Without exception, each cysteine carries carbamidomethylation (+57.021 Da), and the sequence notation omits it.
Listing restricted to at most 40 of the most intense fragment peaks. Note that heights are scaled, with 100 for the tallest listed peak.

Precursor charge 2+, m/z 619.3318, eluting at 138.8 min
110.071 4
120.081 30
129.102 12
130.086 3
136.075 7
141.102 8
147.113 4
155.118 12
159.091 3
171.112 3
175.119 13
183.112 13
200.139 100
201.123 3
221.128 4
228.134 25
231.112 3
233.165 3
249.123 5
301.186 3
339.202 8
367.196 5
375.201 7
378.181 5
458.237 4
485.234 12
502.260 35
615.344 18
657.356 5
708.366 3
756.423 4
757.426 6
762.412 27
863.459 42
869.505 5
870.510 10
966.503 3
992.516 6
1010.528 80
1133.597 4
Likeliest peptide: NIFTFLPTER
How sure: secure
Alternative assignments: none
Chemical formula: C58H88N14O16
Intensity explained: 75%
Cleavages seen: 6 of 9
Peak annotations: 120.081 imm(F), 175.119 y(1), 200.139 a(2), 221.128 int FT-CO, 228.134 b(2), 231.112 int FT-H2O, 249.123 int FT, 375.201 b(3), 458.237 b(4)-H2O, 485.234 y(4)-NH3, 502.260 y(4), 615.344 y(5), 762.412 y(6), 863.459 y(7), 992.516 y(8)-H2O, 1010.528 y(8)

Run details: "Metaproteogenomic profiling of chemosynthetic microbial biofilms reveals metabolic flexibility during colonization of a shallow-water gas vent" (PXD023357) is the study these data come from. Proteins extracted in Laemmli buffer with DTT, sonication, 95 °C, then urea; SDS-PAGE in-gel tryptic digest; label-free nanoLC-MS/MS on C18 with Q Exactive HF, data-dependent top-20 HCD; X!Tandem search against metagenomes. Conditions of this sample: organism: microbial mat metagenome (Epsilon- and Gammaproteobacteria); material: filamentous microbial biofilm; setting: shallow-water marine gas vent, about 3 m depth; extract: total protein, Laemmli buffer and urea, in-gel trypsin digest; method: label-free nanoLC-MS/MS, C18, Q Exactive HF, data-dependent acquisition. Protein digestion was performed with trypsin.